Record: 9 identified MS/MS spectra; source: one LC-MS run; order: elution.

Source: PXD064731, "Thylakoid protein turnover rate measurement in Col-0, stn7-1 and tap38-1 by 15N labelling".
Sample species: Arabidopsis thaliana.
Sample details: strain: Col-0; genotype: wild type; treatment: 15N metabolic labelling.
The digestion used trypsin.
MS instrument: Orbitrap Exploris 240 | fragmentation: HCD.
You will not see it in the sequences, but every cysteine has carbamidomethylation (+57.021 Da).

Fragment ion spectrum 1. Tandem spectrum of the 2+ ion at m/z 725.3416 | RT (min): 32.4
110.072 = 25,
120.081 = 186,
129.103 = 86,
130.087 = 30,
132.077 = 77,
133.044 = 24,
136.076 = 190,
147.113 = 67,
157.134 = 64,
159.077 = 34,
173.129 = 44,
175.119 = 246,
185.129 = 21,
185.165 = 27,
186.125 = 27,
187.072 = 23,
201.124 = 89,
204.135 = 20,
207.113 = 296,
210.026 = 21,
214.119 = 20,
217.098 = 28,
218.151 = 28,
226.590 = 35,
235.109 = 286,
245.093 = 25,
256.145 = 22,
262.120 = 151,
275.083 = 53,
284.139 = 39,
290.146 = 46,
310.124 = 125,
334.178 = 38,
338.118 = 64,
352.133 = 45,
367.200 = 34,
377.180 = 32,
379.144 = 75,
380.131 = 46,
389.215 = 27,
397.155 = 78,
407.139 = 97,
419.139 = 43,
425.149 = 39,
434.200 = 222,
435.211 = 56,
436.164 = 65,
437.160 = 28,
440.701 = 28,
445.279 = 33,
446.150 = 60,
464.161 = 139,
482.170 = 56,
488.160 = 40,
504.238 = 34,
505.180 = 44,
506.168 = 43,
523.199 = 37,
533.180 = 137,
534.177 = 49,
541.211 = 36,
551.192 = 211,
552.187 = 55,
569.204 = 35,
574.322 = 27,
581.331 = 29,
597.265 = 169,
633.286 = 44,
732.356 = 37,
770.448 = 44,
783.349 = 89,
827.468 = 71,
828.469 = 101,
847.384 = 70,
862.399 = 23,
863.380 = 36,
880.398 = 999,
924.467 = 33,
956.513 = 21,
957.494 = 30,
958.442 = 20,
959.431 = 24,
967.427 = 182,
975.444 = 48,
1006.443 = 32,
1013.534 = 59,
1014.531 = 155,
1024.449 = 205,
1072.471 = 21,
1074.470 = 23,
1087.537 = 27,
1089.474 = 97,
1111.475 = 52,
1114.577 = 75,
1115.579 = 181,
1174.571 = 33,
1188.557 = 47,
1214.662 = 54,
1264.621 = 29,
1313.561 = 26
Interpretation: FNVNQDVEDVDR, probability 0.90
PTMs: none; Chemical formula: C60H92N18O24; Theoretical neutral mass: 1448.6532 Da; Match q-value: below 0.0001
Assigned peaks: {"175.119": "y1", "290.146": "y2", "389.215": "y3", "504.238": "y4", "633.286": "y5", "732.356": "y6", "847.384": "y7", "975.444": "y8", "1089.474": "y9", "1188.557": "y10", "262.120": "b2", "1072.471": "y9-NH3", "245.093": "b2-NH3", "120.081": "imm F"}

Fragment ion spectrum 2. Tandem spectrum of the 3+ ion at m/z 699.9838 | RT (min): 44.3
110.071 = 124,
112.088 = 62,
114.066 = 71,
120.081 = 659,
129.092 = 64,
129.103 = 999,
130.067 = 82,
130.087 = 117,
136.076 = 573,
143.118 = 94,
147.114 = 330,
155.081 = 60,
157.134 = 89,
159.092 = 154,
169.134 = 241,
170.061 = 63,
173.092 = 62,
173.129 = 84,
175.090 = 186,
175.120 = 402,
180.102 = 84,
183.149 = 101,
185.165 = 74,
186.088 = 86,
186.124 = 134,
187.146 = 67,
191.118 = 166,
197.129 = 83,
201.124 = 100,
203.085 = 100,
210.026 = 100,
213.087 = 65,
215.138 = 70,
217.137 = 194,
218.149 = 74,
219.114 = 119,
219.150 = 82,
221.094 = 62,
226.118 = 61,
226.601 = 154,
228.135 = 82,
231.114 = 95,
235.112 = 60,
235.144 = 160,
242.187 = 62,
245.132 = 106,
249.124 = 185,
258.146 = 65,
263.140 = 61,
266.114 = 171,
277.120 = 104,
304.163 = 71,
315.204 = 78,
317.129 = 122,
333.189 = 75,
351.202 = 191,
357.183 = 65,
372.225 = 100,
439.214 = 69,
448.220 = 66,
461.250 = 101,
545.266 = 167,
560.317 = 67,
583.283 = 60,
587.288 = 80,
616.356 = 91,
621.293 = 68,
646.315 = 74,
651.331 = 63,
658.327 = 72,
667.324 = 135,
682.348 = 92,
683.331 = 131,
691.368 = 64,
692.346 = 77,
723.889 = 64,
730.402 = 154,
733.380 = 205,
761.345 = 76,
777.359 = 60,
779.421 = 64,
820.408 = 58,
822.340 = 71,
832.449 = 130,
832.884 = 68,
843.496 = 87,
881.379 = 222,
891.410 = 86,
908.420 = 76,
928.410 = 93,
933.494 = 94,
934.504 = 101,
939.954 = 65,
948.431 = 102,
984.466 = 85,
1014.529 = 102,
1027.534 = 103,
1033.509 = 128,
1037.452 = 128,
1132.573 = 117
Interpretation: MANVEDLCKEFDTPDSAR, probability 0.99
PTMs: only the fixed ones; Chemical formula: C86H136N24O33S2; Theoretical neutral mass: 2096.9143 Da; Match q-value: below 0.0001
Assigned peaks: {"175.120": "y1", "333.189": "y3", "448.220": "y4", "545.266": "y5", "646.315": "y6", "761.345": "y7", "908.420": "y8", "1037.452": "y9", "583.283": "y10²⁺", "777.359": "y13²⁺", "891.410": "y15²⁺", "948.431": "y16²⁺", "203.085": "b2", "317.129": "b3", "832.884": "y14-H2O²⁺", "175.090": "a2", "112.088": "imm R-NH3", "120.081": "imm F"}

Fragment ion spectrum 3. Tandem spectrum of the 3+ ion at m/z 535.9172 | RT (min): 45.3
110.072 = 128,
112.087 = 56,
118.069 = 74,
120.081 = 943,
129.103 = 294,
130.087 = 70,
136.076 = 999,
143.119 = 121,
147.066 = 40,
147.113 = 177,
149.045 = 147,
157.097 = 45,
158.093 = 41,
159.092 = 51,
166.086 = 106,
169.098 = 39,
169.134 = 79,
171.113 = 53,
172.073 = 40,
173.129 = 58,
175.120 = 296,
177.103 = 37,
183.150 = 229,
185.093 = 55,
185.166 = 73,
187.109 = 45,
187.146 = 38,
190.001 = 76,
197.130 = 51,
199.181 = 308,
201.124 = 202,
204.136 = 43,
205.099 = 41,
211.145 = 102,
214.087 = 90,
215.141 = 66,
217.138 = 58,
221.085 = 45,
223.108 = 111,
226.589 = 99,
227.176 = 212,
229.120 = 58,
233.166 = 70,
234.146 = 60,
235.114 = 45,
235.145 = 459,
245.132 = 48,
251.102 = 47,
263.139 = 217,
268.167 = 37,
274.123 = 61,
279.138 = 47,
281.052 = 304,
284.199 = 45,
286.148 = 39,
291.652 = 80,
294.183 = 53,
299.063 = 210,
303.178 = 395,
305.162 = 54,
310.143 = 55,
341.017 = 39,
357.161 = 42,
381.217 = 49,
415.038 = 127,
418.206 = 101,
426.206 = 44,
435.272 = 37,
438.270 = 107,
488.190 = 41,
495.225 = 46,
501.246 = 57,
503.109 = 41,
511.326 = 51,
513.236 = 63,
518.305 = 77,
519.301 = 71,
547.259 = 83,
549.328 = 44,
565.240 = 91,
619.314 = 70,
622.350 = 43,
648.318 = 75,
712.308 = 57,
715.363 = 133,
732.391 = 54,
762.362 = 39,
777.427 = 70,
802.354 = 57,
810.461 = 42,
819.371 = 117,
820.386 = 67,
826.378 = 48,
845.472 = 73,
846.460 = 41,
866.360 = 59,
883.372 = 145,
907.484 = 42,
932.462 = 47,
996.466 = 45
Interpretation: VYYSPLGNFM[+15.9949]DQR, probability 0.99
PTMs: oxidation on M10; Chemical formula: C72H104N18O22S; Theoretical neutral mass: 1604.7293 Da; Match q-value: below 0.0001
Assigned peaks: {"175.120": "y1", "303.178": "y2", "418.206": "y3", "565.240": "y4", "712.308": "y5", "883.372": "y7", "996.466": "y8", "547.259": "y9²⁺", "263.139": "b2", "426.206": "b3", "513.236": "b4", "158.093": "y1-NH3", "286.148": "y2-NH3", "501.246": "y4-CH4SO", "274.123": "y4-H2O²⁺", "819.371": "y7-CH4SO", "932.462": "y8-CH4SO", "245.132": "b2-H2O", "495.225": "b4-H2O", "235.145": "a2", "268.167": "PLG internal", "112.087": "imm R-NH3", "120.081": "imm F", "136.076": "imm Y"}

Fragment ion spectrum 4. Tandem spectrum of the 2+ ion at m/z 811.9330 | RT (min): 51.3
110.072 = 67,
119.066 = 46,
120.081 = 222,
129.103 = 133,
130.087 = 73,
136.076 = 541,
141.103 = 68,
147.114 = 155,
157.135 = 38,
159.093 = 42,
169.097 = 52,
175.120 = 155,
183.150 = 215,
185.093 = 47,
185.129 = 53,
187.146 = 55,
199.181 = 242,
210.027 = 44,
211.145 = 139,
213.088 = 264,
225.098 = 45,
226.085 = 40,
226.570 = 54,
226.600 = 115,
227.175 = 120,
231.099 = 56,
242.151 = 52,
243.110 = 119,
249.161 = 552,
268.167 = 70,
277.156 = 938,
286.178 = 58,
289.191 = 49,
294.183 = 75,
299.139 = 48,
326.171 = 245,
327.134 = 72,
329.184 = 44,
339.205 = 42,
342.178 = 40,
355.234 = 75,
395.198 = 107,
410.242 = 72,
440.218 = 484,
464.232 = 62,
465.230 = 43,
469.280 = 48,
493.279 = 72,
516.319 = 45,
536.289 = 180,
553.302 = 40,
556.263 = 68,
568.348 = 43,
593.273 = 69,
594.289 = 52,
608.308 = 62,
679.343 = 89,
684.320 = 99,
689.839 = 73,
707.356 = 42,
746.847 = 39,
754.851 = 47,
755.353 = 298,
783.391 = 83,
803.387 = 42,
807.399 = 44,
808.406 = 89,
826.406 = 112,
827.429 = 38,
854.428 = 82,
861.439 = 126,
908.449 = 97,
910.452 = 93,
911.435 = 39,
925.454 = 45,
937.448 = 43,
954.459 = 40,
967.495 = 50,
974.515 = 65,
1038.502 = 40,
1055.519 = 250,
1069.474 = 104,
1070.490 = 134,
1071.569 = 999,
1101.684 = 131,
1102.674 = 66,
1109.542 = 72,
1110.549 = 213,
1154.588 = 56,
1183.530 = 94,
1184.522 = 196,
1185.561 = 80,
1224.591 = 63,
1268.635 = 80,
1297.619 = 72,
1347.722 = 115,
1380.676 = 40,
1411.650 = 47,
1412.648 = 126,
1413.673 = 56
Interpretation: LIQNVTQFADAQFK, probability 0.99
PTMs: none; Chemical formula: C74H115N19O22; Theoretical neutral mass: 1621.8464 Da; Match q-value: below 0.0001
Assigned peaks: {"147.114": "y1", "294.183": "y2", "493.279": "y4", "608.308": "y5", "679.343": "y6", "826.406": "y7", "954.459": "y8", "1055.519": "y9", "1154.588": "y10", "1268.635": "y11", "227.175": "b2", "355.234": "b3", "469.280": "b4", "568.348": "b5", "129.103": "y1-H2O", "130.087": "y1-NH3", "277.156": "y2-NH3", "808.406": "y7-H2O", "937.448": "y8-NH3", "1038.502": "y9-NH3", "689.839": "y12-H2O²⁺", "199.181": "a2", "329.184": "VTQ internal", "342.178": "QNV internal", "120.081": "imm F"}
Likely interfering peptide: LPDLNCTTIESAMR [z=2] - y1 175.120, b2 211.145, b3 326.171, y4 464.232, b5 553.302, y5 593.273, y8 908.449

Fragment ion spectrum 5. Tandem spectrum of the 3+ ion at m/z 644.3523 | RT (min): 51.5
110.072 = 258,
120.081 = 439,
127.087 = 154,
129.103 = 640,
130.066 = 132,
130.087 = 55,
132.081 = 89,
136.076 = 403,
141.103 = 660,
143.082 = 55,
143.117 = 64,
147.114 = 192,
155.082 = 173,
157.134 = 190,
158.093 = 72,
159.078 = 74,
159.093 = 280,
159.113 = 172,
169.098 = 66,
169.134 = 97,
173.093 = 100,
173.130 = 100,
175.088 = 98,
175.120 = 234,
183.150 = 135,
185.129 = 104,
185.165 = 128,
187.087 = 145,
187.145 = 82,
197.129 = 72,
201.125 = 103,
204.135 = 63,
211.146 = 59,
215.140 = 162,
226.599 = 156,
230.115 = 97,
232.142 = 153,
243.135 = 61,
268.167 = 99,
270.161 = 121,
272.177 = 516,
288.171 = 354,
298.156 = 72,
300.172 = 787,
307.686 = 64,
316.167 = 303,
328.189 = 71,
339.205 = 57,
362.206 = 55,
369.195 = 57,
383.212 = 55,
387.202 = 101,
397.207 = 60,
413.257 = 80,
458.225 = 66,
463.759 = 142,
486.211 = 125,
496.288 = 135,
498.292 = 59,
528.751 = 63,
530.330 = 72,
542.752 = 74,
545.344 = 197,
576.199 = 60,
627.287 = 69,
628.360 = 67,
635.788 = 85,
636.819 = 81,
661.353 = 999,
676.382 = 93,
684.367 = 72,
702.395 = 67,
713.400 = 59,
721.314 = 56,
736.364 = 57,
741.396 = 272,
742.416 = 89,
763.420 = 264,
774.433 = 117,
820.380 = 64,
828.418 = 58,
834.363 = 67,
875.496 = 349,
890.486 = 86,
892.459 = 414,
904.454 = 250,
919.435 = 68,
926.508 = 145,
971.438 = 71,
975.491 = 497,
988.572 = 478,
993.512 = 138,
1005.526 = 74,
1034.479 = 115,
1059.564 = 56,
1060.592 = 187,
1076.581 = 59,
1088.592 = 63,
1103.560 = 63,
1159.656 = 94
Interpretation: KRDEIVNAIESMTVIGR, probability 0.90
PTMs: none; Chemical formula: C81H143N25O27S; Theoretical neutral mass: 1930.0306 Da; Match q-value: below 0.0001
Assigned peaks: {"175.120": "y1", "232.142": "y2", "545.344": "y5", "676.382": "y6", "763.420": "y7", "892.459": "y8", "1076.581": "y10", "926.508": "b8", "463.759": "b8²⁺", "158.093": "y1-NH3", "1059.564": "y10-NH3"}

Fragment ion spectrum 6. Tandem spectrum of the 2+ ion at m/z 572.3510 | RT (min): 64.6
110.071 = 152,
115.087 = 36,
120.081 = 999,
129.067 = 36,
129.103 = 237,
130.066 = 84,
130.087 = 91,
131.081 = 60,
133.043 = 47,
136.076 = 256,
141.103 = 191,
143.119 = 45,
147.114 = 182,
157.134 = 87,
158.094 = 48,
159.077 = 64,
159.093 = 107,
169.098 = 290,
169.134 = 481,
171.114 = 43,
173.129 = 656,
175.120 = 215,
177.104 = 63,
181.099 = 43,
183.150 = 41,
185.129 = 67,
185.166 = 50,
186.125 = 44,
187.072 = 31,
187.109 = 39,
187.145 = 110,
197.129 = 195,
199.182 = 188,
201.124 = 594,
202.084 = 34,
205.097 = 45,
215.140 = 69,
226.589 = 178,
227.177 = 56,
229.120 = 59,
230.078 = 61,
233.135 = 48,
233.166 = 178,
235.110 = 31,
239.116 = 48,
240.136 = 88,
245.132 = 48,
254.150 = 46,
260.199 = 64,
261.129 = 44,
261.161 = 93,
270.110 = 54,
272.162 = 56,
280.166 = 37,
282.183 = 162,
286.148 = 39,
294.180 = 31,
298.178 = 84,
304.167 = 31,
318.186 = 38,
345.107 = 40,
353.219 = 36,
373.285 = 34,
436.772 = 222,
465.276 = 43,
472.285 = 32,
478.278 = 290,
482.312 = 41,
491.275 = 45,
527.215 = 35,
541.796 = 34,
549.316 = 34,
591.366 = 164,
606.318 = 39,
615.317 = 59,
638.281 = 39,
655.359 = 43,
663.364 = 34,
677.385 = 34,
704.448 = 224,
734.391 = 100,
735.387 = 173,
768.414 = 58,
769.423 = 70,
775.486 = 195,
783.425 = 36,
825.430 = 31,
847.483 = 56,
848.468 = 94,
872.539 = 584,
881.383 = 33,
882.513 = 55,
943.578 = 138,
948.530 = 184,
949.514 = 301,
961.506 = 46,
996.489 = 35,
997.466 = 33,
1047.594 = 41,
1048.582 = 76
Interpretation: SLAPALLGVFR, probability 0.99
PTMs: none; Chemical formula: C54H90N14O13; Theoretical neutral mass: 1142.6812 Da; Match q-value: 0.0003
Assigned peaks: {"175.120": "y1", "478.278": "y4", "591.366": "y5", "704.448": "y6", "775.486": "y7", "872.539": "y8", "436.772": "y8²⁺", "943.578": "y9", "201.124": "b2", "272.162": "b3", "158.094": "y1-NH3", "254.150": "b3-H2O", "173.129": "a2", "240.136": "APA internal", "282.183": "LAP internal", "304.167": "GVF internal", "353.219": "LAPA internal", "120.081": "imm F"}

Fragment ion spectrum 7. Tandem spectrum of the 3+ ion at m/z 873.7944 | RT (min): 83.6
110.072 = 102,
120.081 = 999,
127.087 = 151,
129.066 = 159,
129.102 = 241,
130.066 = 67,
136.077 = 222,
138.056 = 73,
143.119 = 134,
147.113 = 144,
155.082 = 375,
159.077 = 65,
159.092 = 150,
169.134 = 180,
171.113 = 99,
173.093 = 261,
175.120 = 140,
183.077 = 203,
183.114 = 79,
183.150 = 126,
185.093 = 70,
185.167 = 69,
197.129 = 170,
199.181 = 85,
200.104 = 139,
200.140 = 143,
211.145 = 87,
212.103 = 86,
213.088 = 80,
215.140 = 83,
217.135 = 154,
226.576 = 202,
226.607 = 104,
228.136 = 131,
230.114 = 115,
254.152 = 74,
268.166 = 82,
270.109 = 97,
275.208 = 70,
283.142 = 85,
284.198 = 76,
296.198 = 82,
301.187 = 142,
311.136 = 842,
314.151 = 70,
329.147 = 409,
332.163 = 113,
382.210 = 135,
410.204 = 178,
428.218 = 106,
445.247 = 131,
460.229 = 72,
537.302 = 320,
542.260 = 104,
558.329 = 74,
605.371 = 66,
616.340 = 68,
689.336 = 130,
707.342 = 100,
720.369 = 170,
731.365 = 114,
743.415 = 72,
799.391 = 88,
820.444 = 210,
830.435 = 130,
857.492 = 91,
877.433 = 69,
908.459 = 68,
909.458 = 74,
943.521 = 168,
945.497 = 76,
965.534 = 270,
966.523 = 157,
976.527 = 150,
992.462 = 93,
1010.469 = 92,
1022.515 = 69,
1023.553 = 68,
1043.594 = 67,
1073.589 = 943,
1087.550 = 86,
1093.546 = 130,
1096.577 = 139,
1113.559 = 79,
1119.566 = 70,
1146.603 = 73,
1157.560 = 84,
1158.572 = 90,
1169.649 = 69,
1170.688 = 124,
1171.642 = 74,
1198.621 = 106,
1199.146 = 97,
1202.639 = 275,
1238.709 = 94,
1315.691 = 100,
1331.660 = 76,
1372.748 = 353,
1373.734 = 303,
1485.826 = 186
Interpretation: EAQVFDPFSILGLEPGVTDSEIKK, probability 0.99
PTMs: none; Chemical formula: C119H187N27O39; Theoretical neutral mass: 2618.3479 Da; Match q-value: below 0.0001
Assigned peaks: {"147.113": "y1", "275.208": "y2", "820.444": "y7", "976.527": "y9", "1073.589": "y10", "537.302": "y10²⁺", "1202.639": "y11", "1315.691": "y12", "1372.748": "y13", "1485.826": "y14", "743.415": "y14²⁺", "965.534": "y18²⁺", "1096.577": "y20²⁺", "329.147": "b3", "428.218": "b4", "129.102": "y1-H2O", "183.077": "b2-H2O", "311.136": "b3-H2O", "410.204": "b4-H2O", "173.093": "a2", "143.119": "LG-CO internal", "171.113": "LG internal", "185.093": "DP-CO internal", "200.104": "AQ internal", "200.140": "QV-CO internal", "213.088": "DP internal", "228.136": "QV internal", "254.152": "PGV internal", "284.198": "ILG internal", "314.151": "PFS-H2O internal", "332.163": "PFS internal", "445.247": "PFSI internal", "558.329": "PFSIL internal", "120.081": "imm F"}
Likely interfering peptide: GPLENLLDHLDNPVANNAWAFATK [z=3] - b2 155.082, b3 268.166, y9 1022.515, y10 1093.546, b12 1331.660

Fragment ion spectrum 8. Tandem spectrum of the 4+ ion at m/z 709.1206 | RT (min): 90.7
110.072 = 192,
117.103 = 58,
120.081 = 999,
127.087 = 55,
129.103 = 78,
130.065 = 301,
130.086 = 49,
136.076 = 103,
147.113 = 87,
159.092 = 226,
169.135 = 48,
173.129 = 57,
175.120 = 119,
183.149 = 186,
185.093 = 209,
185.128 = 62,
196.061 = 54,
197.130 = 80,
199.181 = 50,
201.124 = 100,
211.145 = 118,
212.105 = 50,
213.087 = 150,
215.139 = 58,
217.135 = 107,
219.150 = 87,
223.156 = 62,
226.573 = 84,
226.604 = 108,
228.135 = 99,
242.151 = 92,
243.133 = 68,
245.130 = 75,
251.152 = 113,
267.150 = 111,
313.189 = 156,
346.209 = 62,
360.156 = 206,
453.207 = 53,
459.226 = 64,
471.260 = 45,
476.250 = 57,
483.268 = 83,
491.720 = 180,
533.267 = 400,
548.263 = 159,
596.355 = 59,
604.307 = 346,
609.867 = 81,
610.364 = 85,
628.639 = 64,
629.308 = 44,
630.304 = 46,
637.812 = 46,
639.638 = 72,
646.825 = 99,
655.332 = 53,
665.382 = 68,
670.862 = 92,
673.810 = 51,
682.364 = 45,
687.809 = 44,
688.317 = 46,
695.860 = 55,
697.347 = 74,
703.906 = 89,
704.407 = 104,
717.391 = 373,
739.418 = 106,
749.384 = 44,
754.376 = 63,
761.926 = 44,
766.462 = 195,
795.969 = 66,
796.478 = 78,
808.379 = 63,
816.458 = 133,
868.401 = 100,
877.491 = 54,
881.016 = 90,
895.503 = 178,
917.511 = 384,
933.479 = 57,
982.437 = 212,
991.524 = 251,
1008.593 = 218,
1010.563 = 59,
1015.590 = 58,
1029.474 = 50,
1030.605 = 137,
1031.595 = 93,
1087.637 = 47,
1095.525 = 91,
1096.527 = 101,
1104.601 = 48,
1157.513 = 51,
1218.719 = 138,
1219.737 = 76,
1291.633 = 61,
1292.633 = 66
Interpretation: DPFVEYGGHWWLQPLLEGLLHAQK, probability 0.99
PTMs: none; Chemical formula: C136H193N33O34; Theoretical neutral mass: 2832.4388 Da; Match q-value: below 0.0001
Assigned peaks: {"147.113": "y1", "346.209": "y3", "483.268": "y4", "596.355": "y5", "766.462": "y7", "895.503": "y8", "1008.593": "y9", "1218.719": "y11", "609.867": "y11²⁺", "213.087": "b2", "360.156": "b3", "459.226": "b4", "687.809": "b11²⁺", "808.379": "b13²⁺", "129.103": "y1-H2O", "130.086": "y1-NH3", "877.491": "y8-H2O", "665.382": "y12-NH3²⁺", "185.093": "a2", "110.072": "imm H", "120.081": "imm F", "136.076": "imm Y", "159.092": "imm W", "610.364": "y11²⁺ isotope", "688.317": "b11²⁺ isotope"}
Likely interfering peptide: HLSDPFGNNLLTVIAGTAER [z=3] - y1 175.120, b2 251.152, b4 453.207, y4 476.250, y5 533.267, y6 604.307, y7 717.391, y8 816.458, b8 868.401, y9 917.511, b9 982.437, b10 1095.525

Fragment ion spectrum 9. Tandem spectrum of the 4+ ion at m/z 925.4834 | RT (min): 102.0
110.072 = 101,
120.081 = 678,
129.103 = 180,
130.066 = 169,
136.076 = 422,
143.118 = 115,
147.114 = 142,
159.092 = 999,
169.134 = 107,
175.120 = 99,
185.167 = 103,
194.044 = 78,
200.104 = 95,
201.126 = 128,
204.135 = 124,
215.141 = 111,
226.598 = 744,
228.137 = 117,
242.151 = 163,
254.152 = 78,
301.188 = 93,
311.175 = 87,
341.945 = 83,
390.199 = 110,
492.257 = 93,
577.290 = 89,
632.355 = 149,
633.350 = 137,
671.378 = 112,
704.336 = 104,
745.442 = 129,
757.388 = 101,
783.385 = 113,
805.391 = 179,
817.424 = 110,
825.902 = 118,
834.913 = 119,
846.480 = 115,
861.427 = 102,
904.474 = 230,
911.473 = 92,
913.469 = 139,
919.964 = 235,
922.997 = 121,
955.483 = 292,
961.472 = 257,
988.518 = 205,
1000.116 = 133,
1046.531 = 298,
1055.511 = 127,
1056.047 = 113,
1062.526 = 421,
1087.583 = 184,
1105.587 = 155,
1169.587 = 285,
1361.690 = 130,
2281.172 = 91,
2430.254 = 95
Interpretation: ECELIHGRWAMLATLGALSVEWLTGVTWQDAGK, probability 0.90
PTMs: only the fixed ones; Chemical formula: C166H256N44O48S2; Theoretical neutral mass: 3697.8385 Da; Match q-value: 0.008
Assigned peaks: {"147.114": "y1", "204.135": "y2", "390.199": "y4", "704.336": "y6", "805.391": "y7", "961.472": "y9", "1062.526": "y10", "1361.690": "y12", "834.913": "b14²⁺", "919.964": "b16²⁺", "955.483": "b17²⁺", "1169.587": "b21²⁺", "913.469": "b24³⁺", "129.103": "y1-H2O", "2430.254": "y23-NH3", "825.902": "b14-H2O²⁺", "1046.531": "b19-H2O²⁺", "242.151": "LGA internal", "110.072": "imm H", "159.092": "imm W"}